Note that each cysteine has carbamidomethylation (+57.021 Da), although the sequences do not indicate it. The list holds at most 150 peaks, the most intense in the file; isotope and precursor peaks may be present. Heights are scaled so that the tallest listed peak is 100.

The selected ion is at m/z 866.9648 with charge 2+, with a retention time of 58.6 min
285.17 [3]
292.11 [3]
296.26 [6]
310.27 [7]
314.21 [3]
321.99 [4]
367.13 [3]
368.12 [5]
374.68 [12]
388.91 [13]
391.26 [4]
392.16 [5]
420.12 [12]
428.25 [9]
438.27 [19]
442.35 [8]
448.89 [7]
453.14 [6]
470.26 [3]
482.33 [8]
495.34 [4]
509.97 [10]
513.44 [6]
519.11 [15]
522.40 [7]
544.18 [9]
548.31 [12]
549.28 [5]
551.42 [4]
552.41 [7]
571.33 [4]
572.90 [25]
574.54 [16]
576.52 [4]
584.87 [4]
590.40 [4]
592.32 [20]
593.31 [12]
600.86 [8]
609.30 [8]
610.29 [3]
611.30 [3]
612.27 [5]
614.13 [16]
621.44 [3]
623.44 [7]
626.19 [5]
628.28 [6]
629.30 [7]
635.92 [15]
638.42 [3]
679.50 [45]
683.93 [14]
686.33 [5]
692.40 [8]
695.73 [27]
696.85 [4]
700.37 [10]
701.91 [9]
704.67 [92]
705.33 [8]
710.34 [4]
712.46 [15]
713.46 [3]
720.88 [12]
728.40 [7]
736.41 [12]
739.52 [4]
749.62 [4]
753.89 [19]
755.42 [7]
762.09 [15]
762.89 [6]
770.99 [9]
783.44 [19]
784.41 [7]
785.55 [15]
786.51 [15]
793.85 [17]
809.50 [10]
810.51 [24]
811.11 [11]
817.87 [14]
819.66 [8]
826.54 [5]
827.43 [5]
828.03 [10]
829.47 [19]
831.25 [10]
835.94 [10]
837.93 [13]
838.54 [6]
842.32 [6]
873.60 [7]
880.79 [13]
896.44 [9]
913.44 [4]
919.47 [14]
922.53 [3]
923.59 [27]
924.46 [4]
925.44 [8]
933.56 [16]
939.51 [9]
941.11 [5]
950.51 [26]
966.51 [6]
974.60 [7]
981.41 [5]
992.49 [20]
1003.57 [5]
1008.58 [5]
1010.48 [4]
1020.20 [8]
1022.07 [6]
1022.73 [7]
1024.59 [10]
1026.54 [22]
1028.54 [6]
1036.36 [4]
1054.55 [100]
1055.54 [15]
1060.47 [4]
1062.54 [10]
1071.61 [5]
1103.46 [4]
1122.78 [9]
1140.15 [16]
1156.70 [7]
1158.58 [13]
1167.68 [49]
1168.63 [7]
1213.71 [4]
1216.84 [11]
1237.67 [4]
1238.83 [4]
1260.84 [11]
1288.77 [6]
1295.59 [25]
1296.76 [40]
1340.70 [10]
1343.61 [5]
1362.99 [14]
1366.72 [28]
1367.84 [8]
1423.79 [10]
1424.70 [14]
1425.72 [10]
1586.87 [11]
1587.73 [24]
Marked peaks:
ion	m/z
y2	310.27
y3	367.13
y4	438.27
b4	482.33
y5-H2O	548.31
y6	679.50
y13(2+)	704.67
b6	712.46
b6 M+1	713.46
a7	755.42
y14(2+)	762.09
b7	783.44
b7 M+1	784.41
y15(2+)	810.51
a9	913.44
y9-NH3	933.56
y9	950.51
y10-H2O	1003.57
a10	1026.54
b10	1054.55
b10 M+1	1055.54
b11	1167.68
b11 M+1	1168.63
b12	1295.59
b13	1366.72
b13 M+1	1367.84
b14	1423.79
b15	1586.87
Assignment: LPDRETAASLLQAGYK - 99%
Mods: none
Theoretical neutral mass: 1731.9155 Da
Error: -0.3 ppm
Matched intensity: 35%
Backbone bonds with an ion: 12 of 15
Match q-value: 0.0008
Protein: Prothrombin (F2, P00734)
Residues: 483-498
Taxon: Homo sapiens
Measured neutral mass: 1731.915 Da
Peptide ends: one end was not made by the enzyme
Residues whose order the peaks leave open: E5-T6, A8-L10

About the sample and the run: Biological source: Homo sapiens. The sample: material: blood plasma, immunodepleted of 14 abundant proteins. The peptides result from digestion with trypsin. The spectra come from LTQ Orbitrap Elite, and fragmentation was by CID. Expect fragment mass errors of up to 0.5 m/z.